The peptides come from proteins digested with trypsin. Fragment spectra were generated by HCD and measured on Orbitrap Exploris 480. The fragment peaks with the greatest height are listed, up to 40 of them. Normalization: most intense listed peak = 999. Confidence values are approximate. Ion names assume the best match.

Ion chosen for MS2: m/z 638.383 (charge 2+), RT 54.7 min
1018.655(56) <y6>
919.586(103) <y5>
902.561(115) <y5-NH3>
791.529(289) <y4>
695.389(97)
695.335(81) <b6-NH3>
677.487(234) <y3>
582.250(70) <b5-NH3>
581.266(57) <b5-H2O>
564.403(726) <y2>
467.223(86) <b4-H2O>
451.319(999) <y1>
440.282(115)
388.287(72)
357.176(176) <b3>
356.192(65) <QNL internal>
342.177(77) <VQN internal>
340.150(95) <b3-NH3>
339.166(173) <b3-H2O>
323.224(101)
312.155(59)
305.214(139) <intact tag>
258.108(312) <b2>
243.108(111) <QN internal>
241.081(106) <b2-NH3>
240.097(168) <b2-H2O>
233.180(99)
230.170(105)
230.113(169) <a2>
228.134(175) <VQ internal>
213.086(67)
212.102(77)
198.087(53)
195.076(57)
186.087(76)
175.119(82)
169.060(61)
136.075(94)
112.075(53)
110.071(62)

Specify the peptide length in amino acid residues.
It contains 8 residues.

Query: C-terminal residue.
Lysine [K].

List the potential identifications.
1. QEVQNLIK[TMTpro], high